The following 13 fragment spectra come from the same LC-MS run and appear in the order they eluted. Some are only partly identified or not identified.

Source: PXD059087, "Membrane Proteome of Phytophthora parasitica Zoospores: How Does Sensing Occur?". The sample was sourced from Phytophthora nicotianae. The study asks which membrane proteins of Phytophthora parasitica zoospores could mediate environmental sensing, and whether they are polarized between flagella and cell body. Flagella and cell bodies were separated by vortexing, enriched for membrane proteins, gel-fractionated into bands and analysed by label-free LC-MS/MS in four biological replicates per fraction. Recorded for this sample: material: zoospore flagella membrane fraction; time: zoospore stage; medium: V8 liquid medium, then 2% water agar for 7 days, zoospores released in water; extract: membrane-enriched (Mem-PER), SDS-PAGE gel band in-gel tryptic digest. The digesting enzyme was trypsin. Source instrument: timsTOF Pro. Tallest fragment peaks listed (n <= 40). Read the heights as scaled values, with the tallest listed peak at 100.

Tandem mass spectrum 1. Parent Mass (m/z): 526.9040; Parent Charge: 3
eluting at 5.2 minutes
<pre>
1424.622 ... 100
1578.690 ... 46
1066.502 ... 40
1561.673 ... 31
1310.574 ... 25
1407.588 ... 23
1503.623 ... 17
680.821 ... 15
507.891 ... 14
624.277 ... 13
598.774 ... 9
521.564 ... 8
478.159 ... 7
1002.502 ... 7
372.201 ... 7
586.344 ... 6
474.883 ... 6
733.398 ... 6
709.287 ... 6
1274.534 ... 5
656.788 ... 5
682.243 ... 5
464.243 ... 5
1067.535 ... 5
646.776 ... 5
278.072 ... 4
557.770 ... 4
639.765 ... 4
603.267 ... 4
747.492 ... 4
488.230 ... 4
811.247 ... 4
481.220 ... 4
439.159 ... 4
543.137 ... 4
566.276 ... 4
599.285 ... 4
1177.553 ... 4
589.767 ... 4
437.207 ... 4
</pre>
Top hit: GPNDEGEM[Oxidation]FERPGK
Certainty: toss-up, 50%
Alternatives: another sequence or form, toss-up, 50%
Observed mass: 1577.690 Da
Fragment assignments:
<pre>
1424.622 ... 100 = y12
1578.690 ... 46 = precursor
1066.502 ... 40 = y9
1561.673 ... 31 = ?
1310.574 ... 25 = y11
1407.588 ... 23 = y12-NH3
1503.623 ... 17 = ?
680.821 ... 15 = ?
507.891 ... 14 = ?
624.277 ... 13 = ?
598.774 ... 9 = ?
521.564 ... 8 = ?
478.159 ... 7 = ?
1002.502 ... 7 = y9-CH4SO
372.201 ... 7 = ?
586.344 ... 6 = ?
474.883 ... 6 = ?
733.398 ... 6 = y6
709.287 ... 6 = ?
1274.534 ... 5 = ?
656.788 ... 5 = ?
682.243 ... 5 = b7-NH3
464.243 ... 5 = ?
1067.535 ... 5 = ?
646.776 ... 5 = y11-H2O^2
278.072 ... 4 = ?
557.770 ... 4 = ?
639.765 ... 4 = b11^2
603.267 ... 4 = ?
747.492 ... 4 = ?
488.230 ... 4 = ?
811.247 ... 4 = ?
481.220 ... 4 = ?
439.159 ... 4 = ?
543.137 ... 4 = ?
566.276 ... 4 = ?
599.285 ... 4 = ?
1177.553 ... 4 = y10-H2O
589.767 ... 4 = y10-NH3^2
437.207 ... 4 = ?
</pre>

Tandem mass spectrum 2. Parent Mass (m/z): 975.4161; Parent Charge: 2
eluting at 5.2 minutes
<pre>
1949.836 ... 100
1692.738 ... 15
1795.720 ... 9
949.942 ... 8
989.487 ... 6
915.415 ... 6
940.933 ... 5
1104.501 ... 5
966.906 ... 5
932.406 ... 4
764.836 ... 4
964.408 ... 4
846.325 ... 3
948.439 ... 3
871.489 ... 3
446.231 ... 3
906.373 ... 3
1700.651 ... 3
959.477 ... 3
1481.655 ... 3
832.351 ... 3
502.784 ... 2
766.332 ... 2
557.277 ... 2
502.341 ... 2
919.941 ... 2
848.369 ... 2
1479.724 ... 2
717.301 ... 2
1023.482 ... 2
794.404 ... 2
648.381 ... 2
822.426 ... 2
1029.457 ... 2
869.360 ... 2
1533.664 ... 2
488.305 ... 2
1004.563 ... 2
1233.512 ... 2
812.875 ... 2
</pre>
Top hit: AADPSTC[Propionamide]EPTTC[Carbamidomethyl]QAPDSK
Certainty: long shot, 35%
Alternatives: another sequence or form, likely, 65%
Observed mass: 1948.818 Da
Fragment assignments:
<pre>
1949.836 ... 100 = precursor
1692.738 ... 15 = y15
1795.720 ... 9 = ?
949.942 ... 8 = ?
989.487 ... 6 = ?
915.415 ... 6 = ?
940.933 ... 5 = ?
1104.501 ... 5 = y10
966.906 ... 5 = precursor-NH3^2
932.406 ... 4 = ?
764.836 ... 4 = ?
964.408 ... 4 = ?
846.325 ... 3 = b8
948.439 ... 3 = ?
871.489 ... 3 = ?
446.231 ... 3 = y4
906.373 ... 3 = ?
1700.651 ... 3 = ?
959.477 ... 3 = ?
1481.655 ... 3 = ?
832.351 ... 3 = ?
502.784 ... 2 = ?
766.332 ... 2 = ?
557.277 ... 2 = ?
502.341 ... 2 = ?
919.941 ... 2 = ?
848.369 ... 2 = ?
1479.724 ... 2 = ?
717.301 ... 2 = b7
1023.482 ... 2 = ?
794.404 ... 2 = ?
648.381 ... 2 = ?
822.426 ... 2 = ?
1029.457 ... 2 = ?
869.360 ... 2 = ?
1533.664 ... 2 = ?
488.305 ... 2 = ?
1004.563 ... 2 = ?
1233.512 ... 2 = ?
812.875 ... 2 = ?
</pre>

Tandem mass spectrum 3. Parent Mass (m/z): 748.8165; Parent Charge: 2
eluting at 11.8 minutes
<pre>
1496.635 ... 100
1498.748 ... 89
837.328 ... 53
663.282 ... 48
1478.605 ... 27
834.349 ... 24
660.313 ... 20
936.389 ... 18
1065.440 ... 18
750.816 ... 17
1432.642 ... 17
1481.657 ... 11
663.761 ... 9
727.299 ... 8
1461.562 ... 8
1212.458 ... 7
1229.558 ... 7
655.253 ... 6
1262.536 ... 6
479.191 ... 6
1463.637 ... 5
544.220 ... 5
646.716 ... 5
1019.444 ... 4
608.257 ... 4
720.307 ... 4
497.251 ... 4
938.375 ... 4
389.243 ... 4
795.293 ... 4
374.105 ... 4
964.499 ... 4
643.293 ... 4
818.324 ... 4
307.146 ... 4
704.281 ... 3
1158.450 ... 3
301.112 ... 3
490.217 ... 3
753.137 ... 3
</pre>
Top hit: GLNM[Oxidation]EVC[Propionamide]PSGDC[Carbamidomethyl]K
Certainty: very likely, 90%
Error: +5.3 ppm; Intensity explained: 56%; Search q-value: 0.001; Observed mass: 1495.618 Da
Fragment assignments:
<pre>
1496.635 ... 100 = precursor
1498.748 ... 89 = ?
837.328 ... 53 = y7
663.282 ... 48 = y6
1478.605 ... 27 = ?
834.349 ... 24 = b7
660.313 ... 20 = b6
936.389 ... 18 = y8
1065.440 ... 18 = y9
750.816 ... 17 = ?
1432.642 ... 17 = ?
1481.657 ... 11 = ?
663.761 ... 9 = y11^2
727.299 ... 8 = ?
1461.562 ... 8 = ?
1212.458 ... 7 = y10
1229.558 ... 7 = ?
655.253 ... 6 = y11-NH3^2
1262.536 ... 6 = ?
479.191 ... 6 = y4
1463.637 ... 5 = ?
544.220 ... 5 = b5-NH3
646.716 ... 5 = ?
1019.444 ... 4 = ?
608.257 ... 4 = ?
720.307 ... 4 = y12^2
497.251 ... 4 = ?
938.375 ... 4 = ?
389.243 ... 4 = ?
795.293 ... 4 = ?
374.105 ... 4 = ?
964.499 ... 4 = ?
643.293 ... 4 = ?
818.324 ... 4 = ?
307.146 ... 4 = y2
704.281 ... 3 = ?
1158.450 ... 3 = ?
301.112 ... 3 = ?
490.217 ... 3 = ?
753.137 ... 3 = ?
</pre>

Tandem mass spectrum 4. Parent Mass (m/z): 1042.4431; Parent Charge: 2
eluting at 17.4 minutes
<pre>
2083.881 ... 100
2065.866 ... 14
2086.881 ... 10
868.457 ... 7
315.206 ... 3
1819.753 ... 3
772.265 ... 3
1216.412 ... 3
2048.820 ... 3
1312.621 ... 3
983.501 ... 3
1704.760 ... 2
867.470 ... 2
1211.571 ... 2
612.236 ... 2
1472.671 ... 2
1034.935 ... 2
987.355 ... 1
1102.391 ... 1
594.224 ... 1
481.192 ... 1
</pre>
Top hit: TYDTMC[Carbamidomethyl]TNNDPNN[Deamidated]NLPAK
Certainty: long shot, 30%
Alternatives: TYDTMC[Carbamidomethyl]TNNDPNNN[Deamidated]LPAK, long shot, 30%; TYDTMC[Carbamidomethyl]TNNDPN[Deamidated]NNLPAK, long shot, 30%; TYDTMC[Carbamidomethyl]TNN[Deamidated]DPNNNLPAK, long shot, 5%
Positional isomers that this scan does not fully resolve.
Observed mass: 2082.872 Da
Fragment assignments, taking the likeliest candidate:
<pre>
2083.881 ... 100 = precursor
2065.866 ... 14 = ?
2086.881 ... 10 = ?
868.457 ... 7 = y8
315.206 ... 3 = y3
1819.753 ... 3 = y16
772.265 ... 3 = b6
1216.412 ... 3 = b10
2048.820 ... 3 = ?
1312.621 ... 3 = y12
983.501 ... 3 = ?
1704.760 ... 2 = y15
867.470 ... 2 = ?
1211.571 ... 2 = y11
612.236 ... 2 = b5
1472.671 ... 2 = y13
1034.935 ... 2 = ?
987.355 ... 1 = b8
1102.391 ... 1 = ?
594.224 ... 1 = b5-H2O
481.192 ... 1 = b4
</pre>

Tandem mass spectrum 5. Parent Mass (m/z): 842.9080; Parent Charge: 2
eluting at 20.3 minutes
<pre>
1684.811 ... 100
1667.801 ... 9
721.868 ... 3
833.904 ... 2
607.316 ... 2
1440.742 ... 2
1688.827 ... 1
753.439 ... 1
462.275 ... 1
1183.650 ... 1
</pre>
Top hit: Q[Deamidated]DQETESIKYPAFK
Certainty: toss-up, 55%
Alternatives: QDQETESIKYPAFK via the M+1 peak, long shot, 20%; QDQ[Deamidated]ETESIKYPAFK, long shot, 15%; another sequence or form, long shot, 10%
Observed mass: 1683.801 Da
Fragment assignments, taking the likeliest candidate:
<pre>
1684.811 ... 100 = precursor
1667.801 ... 9 = ?
721.868 ... 3 = ?
833.904 ... 2 = precursor-H2O^2
607.316 ... 2 = ?
1440.742 ... 2 = y12
1688.827 ... 1 = ?
753.439 ... 1 = y6
462.275 ... 1 = y4
1183.650 ... 1 = y10
</pre>

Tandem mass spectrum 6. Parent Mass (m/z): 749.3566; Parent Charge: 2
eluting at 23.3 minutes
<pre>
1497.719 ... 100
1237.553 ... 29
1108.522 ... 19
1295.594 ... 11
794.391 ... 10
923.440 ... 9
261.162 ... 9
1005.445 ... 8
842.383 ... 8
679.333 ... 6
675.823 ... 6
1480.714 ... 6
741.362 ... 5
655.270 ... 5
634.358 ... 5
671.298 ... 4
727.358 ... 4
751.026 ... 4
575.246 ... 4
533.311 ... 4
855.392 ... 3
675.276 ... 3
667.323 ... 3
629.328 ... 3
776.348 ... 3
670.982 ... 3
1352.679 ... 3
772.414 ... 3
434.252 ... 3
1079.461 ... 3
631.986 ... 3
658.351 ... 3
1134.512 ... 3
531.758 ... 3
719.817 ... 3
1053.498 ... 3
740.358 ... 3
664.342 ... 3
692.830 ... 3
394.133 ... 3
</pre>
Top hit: FLEGQEC[Carbamidomethyl]TVLC[Propionamide]K
Certainty: likely, 75%
Alternatives: another sequence or form, long shot, 25%
Observed mass: 1496.699 Da
Fragment assignments:
<pre>
1497.719 ... 100 = ?
1237.553 ... 29 = y10
1108.522 ... 19 = y9
1295.594 ... 11 = ?
794.391 ... 10 = y6
923.440 ... 9 = y7
261.162 ... 9 = b2
1005.445 ... 8 = ?
842.383 ... 8 = ?
679.333 ... 6 = ?
675.823 ... 6 = y11^2
1480.714 ... 6 = ?
741.362 ... 5 = ?
655.270 ... 5 = ?
634.358 ... 5 = y5
671.298 ... 4 = ?
727.358 ... 4 = ?
751.026 ... 4 = ?
575.246 ... 4 = ?
533.311 ... 4 = y4
855.392 ... 3 = ?
675.276 ... 3 = ?
667.323 ... 3 = ?
629.328 ... 3 = ?
776.348 ... 3 = ?
670.982 ... 3 = ?
1352.679 ... 3 = ?
772.414 ... 3 = ?
434.252 ... 3 = ?
1079.461 ... 3 = ?
631.986 ... 3 = ?
658.351 ... 3 = ?
1134.512 ... 3 = ?
531.758 ... 3 = ?
719.817 ... 3 = ?
1053.498 ... 3 = ?
740.358 ... 3 = precursor-H2O^2
664.342 ... 3 = ?
692.830 ... 3 = ?
394.133 ... 3 = ?
</pre>

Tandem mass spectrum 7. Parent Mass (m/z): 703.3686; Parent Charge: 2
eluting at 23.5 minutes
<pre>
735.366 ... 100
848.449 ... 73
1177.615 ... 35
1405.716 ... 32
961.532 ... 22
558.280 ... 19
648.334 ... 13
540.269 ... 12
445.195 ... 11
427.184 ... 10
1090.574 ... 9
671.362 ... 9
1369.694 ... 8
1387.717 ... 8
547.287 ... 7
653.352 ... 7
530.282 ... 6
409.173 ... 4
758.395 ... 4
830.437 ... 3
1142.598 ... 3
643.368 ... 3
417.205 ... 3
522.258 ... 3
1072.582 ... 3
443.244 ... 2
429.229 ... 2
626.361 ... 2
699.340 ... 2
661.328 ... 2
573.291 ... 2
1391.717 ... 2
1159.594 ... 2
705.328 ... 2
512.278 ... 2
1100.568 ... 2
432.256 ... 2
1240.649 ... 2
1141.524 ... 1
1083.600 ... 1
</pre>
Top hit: Q[Deamidated]VSELISTDSAVR
Certainty: near certain, 99%
Error: +9.2 ppm; Intensity explained: 87%; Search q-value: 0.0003; Observed mass: 1404.723 Da
Fragment assignments:
<pre>
735.366 ... 100 = y7
848.449 ... 73 = y8
1177.615 ... 35 = y11
1405.716 ... 32 = precursor
961.532 ... 22 = y9
558.280 ... 19 = b5
648.334 ... 13 = y6
540.269 ... 12 = b5-H2O
445.195 ... 11 = b4
427.184 ... 10 = b4-H2O
1090.574 ... 9 = y10
671.362 ... 9 = b6
1369.694 ... 8 = ?
1387.717 ... 8 = ?
547.287 ... 7 = y5
653.352 ... 7 = b6-H2O
530.282 ... 6 = a5
409.173 ... 4 = ?
758.395 ... 4 = b7
830.437 ... 3 = y8-H2O
1142.598 ... 3 = ?
643.368 ... 3 = a6
417.205 ... 3 = ?
522.258 ... 3 = ?
1072.582 ... 3 = ?
443.244 ... 2 = ?
429.229 ... 2 = ?
626.361 ... 2 = ?
699.340 ... 2 = ?
661.328 ... 2 = ?
573.291 ... 2 = ?
1391.717 ... 2 = ?
1159.594 ... 2 = y11-H2O
705.328 ... 2 = ?
512.278 ... 2 = ?
1100.568 ... 2 = ?
432.256 ... 2 = y4
1240.649 ... 2 = ?
1141.524 ... 1 = ?
1083.600 ... 1 = ?
</pre>

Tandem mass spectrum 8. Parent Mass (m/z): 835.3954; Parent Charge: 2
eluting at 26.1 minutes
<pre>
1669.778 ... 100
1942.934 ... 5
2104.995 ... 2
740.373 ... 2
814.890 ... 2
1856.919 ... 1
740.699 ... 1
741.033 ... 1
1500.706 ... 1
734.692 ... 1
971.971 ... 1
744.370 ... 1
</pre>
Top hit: no reliable match
Observed mass: 1668.776 Da

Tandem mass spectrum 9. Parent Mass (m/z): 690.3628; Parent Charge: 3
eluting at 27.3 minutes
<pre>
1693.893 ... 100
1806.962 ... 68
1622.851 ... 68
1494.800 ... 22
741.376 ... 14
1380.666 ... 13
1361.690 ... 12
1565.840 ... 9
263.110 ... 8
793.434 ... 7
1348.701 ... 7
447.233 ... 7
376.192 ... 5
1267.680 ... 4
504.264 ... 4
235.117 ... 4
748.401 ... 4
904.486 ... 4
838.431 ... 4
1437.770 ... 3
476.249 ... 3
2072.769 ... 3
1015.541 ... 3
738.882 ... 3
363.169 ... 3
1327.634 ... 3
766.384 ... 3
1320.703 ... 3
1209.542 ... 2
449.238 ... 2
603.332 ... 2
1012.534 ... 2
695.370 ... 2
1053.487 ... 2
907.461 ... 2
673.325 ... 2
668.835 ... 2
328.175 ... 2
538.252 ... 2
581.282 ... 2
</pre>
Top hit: M[Dioxidation]VIAGAGAVDHSQLVELAQK
Certainty: toss-up, 40%
Alternatives: another sequence or form, toss-up, 60%
Observed mass: 2068.067 Da
Fragment assignments:
<pre>
1693.893 ... 100 = y17
1806.962 ... 68 = y18
1622.851 ... 68 = y16
1494.800 ... 22 = y14
741.376 ... 14 = b15^2
1380.666 ... 13 = ?
1361.690 ... 12 = ?
1565.840 ... 9 = y15
263.110 ... 8 = b2
793.434 ... 7 = ?
1348.701 ... 7 = y12-H2O
447.233 ... 7 = b4
376.192 ... 5 = b3
1267.680 ... 4 = y11
504.264 ... 4 = ?
235.117 ... 4 = ?
748.401 ... 4 = ?
904.486 ... 4 = ?
838.431 ... 4 = y17-H2O^2
1437.770 ... 3 = y13
476.249 ... 3 = ?
2072.769 ... 3 = ?
1015.541 ... 3 = ?
738.882 ... 3 = y14-H2O^2
363.169 ... 3 = ?
1327.634 ... 3 = ?
766.384 ... 3 = ?
1320.703 ... 3 = ?
1209.542 ... 2 = ?
449.238 ... 2 = ?
603.332 ... 2 = ?
1012.534 ... 2 = ?
695.370 ... 2 = ?
1053.487 ... 2 = ?
907.461 ... 2 = ?
673.325 ... 2 = ?
668.835 ... 2 = ?
328.175 ... 2 = ?
538.252 ... 2 = ?
581.282 ... 2 = ?
</pre>

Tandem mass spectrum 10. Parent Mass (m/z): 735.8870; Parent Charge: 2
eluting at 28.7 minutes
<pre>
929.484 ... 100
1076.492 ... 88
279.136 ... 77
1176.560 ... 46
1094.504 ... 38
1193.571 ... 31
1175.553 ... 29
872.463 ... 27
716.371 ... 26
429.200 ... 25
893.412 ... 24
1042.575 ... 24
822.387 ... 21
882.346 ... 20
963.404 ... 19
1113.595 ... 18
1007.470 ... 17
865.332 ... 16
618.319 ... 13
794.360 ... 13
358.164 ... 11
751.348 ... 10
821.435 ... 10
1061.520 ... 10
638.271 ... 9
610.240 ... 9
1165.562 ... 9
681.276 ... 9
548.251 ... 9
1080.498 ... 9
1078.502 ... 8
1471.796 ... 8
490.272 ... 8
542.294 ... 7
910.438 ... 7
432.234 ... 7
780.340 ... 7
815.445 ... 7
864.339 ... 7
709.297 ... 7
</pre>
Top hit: DIEAIGGVVNAQ[Deamidated]AGR
Certainty: toss-up, 45%
Alternatives: DIEAIGGVVN[Deamidated]AQAGR, toss-up, 40%; another sequence or form, long shot, 15%
Positional isomers that this scan does not fully resolve.
Observed mass: 1469.759 Da
Fragment assignments, taking the likeliest candidate:
<pre>
929.484 ... 100 = y10
1076.492 ... 88 = ?
279.136 ... 77 = ?
1176.560 ... 46 = ?
1094.504 ... 38 = ?
1193.571 ... 31 = ?
1175.553 ... 29 = ?
872.463 ... 27 = y9
716.371 ... 26 = y7
429.200 ... 25 = b4
893.412 ... 24 = ?
1042.575 ... 24 = y11
822.387 ... 21 = ?
882.346 ... 20 = ?
963.404 ... 19 = ?
1113.595 ... 18 = y12
1007.470 ... 17 = ?
865.332 ... 16 = ?
618.319 ... 13 = ?
794.360 ... 13 = ?
358.164 ... 11 = b3
751.348 ... 10 = ?
821.435 ... 10 = ?
1061.520 ... 10 = ?
638.271 ... 9 = ?
610.240 ... 9 = ?
1165.562 ... 9 = ?
681.276 ... 9 = ?
548.251 ... 9 = ?
1080.498 ... 9 = ?
1078.502 ... 8 = ?
1471.796 ... 8 = ?
490.272 ... 8 = ?
542.294 ... 7 = ?
910.438 ... 7 = ?
432.234 ... 7 = ?
780.340 ... 7 = ?
815.445 ... 7 = y8
864.339 ... 7 = ?
709.297 ... 7 = ?
</pre>

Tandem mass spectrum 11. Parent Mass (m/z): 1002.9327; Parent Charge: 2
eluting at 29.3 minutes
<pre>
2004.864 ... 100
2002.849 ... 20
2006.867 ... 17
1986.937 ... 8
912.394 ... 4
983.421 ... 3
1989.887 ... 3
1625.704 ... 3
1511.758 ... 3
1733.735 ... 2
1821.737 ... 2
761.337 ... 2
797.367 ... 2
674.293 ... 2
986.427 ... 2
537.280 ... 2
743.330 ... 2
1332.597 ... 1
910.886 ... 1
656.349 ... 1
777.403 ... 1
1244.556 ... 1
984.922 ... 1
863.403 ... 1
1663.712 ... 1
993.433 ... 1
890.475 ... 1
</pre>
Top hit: LASASDESGGFADMQ[Deamidated]QFSR
Certainty: likely, 80%
Alternatives: LASASDESGGFADMQQ[Deamidated]FSR, long shot, 5%
Positional isomers that this scan does not fully resolve.
Observed mass: 2003.851 Da
Fragment assignments, taking the likeliest candidate:
<pre>
2004.864 ... 100 = precursor
2002.849 ... 20 = ?
2006.867 ... 17 = ?
1986.937 ... 8 = ?
912.394 ... 4 = y7
983.421 ... 3 = y8
1989.887 ... 3 = ?
1625.704 ... 3 = ?
1511.758 ... 3 = ?
1733.735 ... 2 = y16
1821.737 ... 2 = ?
761.337 ... 2 = b8
797.367 ... 2 = y6
674.293 ... 2 = b7
986.427 ... 2 = ?
537.280 ... 2 = y4
743.330 ... 2 = b8-H2O
1332.597 ... 1 = ?
910.886 ... 1 = y17^2
656.349 ... 1 = ?
777.403 ... 1 = ?
1244.556 ... 1 = y11
984.922 ... 1 = ?
863.403 ... 1 = ?
1663.712 ... 1 = ?
993.433 ... 1 = ?
890.475 ... 1 = ?
</pre>

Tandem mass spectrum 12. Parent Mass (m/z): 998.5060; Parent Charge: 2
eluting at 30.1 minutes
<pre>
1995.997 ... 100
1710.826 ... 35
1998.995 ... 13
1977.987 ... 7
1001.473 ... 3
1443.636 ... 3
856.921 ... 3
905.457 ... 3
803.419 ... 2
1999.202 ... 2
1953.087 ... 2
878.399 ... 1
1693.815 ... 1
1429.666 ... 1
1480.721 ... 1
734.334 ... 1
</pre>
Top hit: VSVPNEGNSSSETTFLSLK
Certainty: toss-up, 60%
Alternatives: another sequence or form, toss-up, 40%
Observed mass: 1994.997 Da
Fragment assignments:
<pre>
1995.997 ... 100 = precursor
1710.826 ... 35 = y16
1998.995 ... 13 = ?
1977.987 ... 7 = ?
1001.473 ... 3 = ?
1443.636 ... 3 = ?
856.921 ... 3 = ?
905.457 ... 3 = y17^2
803.419 ... 2 = ?
1999.202 ... 2 = ?
1953.087 ... 2 = ?
878.399 ... 1 = ?
1693.815 ... 1 = y16-NH3
1429.666 ... 1 = ?
1480.721 ... 1 = ?
734.334 ... 1 = ?
</pre>

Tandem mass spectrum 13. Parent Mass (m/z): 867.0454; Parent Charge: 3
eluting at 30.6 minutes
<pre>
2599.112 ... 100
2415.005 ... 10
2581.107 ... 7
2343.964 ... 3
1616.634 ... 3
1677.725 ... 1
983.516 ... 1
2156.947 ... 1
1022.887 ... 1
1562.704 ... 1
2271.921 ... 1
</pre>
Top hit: AIAADIDVVDGPNDEGEM[Oxidation]FERPGK, carrying a calcium ion in place of two protons (+37.947 Da) at an undetermined site
Certainty: long shot, 20%
Alternatives: AIAADIDVVDGPNDEGEMFERP[Oxidation]GK plus a calcium ion in place of two protons (+37.947 Da), site not determined, long shot, 20%; another sequence or form, toss-up, 60%
Positional isomers that this scan does not fully resolve.
Observed mass: 2598.114 Da
Fragment assignments, taking the likeliest candidate:
<pre>
2599.112 ... 100 = ?
2415.005 ... 10 = y22
2581.107 ... 7 = ?
2343.964 ... 3 = y21
1616.634 ... 3 = y14
1677.725 ... 1 = ?
983.516 ... 1 = b10
2156.947 ... 1 = ?
1022.887 ... 1 = ?
1562.704 ... 1 = ?
2271.921 ... 1 = ?
</pre>